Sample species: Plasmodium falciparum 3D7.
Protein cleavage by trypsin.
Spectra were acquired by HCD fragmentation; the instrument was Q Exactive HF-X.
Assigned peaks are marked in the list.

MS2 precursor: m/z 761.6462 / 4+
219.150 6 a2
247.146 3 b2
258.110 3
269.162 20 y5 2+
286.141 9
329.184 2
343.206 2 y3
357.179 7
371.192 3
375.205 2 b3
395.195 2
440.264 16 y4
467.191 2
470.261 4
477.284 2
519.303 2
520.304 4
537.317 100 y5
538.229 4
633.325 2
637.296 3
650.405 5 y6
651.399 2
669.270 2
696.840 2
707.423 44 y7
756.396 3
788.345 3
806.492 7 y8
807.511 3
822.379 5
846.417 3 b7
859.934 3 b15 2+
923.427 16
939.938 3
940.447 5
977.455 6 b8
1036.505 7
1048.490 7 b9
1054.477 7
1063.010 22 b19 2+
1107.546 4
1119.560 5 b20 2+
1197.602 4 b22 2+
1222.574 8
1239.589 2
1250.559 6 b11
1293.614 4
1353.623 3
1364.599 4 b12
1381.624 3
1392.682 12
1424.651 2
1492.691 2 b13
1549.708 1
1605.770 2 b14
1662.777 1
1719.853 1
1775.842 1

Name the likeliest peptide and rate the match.
VFQGEREMASDNKLLGSFDLVGIPPAPR
Estimated probability: 0.99
Next best: -

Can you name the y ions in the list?
y3, y4, y5, y6, y7 and y8.

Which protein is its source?
Heat shock protein 70 (PF3D7_1134000, Q8II24), residues 474 to 501.

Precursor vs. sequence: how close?
Compared with the calculated m/z (761.6472), the error amounts to -1.3 ppm.

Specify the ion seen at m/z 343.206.
mz=343.206; ion=y3; description=the last 3 residues (APR), charge 1+